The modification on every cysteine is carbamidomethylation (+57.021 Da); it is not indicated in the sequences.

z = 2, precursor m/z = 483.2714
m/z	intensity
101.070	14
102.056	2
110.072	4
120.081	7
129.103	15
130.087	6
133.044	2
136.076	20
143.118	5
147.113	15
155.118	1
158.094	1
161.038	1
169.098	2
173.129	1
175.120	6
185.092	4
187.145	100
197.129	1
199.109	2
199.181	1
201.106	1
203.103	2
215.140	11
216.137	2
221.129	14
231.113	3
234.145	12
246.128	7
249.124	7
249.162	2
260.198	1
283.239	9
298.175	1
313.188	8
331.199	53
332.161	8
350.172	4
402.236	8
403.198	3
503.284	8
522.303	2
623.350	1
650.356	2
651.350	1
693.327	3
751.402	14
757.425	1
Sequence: TITFTAPSK (confidence 98%)
Mods: none | Calculated mass: 964.5229 Da | Error: +5.5 ppm | Measured neutral mass: 964.528 Da | Stretches of unproven order: T1-I2
Peak identities: 147.113 -> y1 | 234.145 -> y2 | 331.199 -> y3 | 402.236 -> y4 | 503.284 -> y5 | 650.356 -> y6 | 751.402 -> y7 | 215.140 -> b2 | 129.103 -> y1-H2O | 130.087 -> y1-NH3 | 216.137 -> y2-H2O | 313.188 -> y3-H2O | 197.129 -> b2-H2O | 298.175 -> b3-H2O | 187.145 -> a2 | 169.098 -> int(AP) | 185.092 -> int(PS) | 221.129 -> int(TF-CO) | 231.113 -> int(TF-H2O) | 249.124 -> int(TF) | 332.161 -> int(TFT-H2O) | 350.172 -> int(TFT) | 120.081 -> imm. F

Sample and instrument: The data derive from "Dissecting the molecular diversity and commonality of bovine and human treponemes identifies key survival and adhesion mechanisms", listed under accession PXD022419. The sample: organism: Treponema sp. T19; material: cell pellet. For digestion, trypsin was used. Measured on Q Exactive.